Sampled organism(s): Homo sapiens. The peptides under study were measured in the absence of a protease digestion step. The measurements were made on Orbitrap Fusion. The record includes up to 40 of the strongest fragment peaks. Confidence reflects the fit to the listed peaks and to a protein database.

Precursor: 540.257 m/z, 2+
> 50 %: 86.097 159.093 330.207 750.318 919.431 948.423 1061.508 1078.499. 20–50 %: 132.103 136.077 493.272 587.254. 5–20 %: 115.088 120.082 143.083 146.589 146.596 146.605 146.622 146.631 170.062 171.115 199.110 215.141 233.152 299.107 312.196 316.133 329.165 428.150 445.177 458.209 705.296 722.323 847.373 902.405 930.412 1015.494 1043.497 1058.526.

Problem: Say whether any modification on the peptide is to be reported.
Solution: The answer is no.

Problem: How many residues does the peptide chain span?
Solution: It has 9 residues.

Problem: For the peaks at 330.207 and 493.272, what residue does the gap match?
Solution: Between the peaks lies a gap of 163.065, matching tyrosine (Y), for which the residue mass is 163.063.

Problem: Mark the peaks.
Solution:
m/z 132.103: y1
m/z 233.152: y2
m/z 330.207: y3
m/z 493.272: y4
m/z 143.083: b2
m/z 329.165: b3
m/z 458.209: b4
m/z 587.254: b5
m/z 750.318: b6
m/z 847.373: b7
m/z 948.423: b8
m/z 215.141: y2-H2O
m/z 312.196: y3-H2O
m/z 919.431: y7-H2O
m/z 930.412: b8-H2O
m/z 115.088: a2
m/z 722.323: a6
m/z 171.115: internal PT-CO
m/z 199.110: internal PT
m/z 316.133: internal WE
m/z 445.177: internal WEE
m/z 86.097: L/I immonium
m/z 136.077: Y immonium
m/z 159.093: W immonium

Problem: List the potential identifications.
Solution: AAWEEYPTL
How sure: confident, 99%
Other possibilities: none

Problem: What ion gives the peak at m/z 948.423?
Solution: m/z 948.423 = b8; the first 8 residues (AAWEEYPT), charge 1+.

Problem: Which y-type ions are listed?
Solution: y1, y2, y3 and y4.

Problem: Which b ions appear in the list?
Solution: b2, b3, b4, b5, b6, b7 and b8.

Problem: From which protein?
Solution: Integrator complex subunit 1 (INTS1, Q8N201), residues 755 to 763.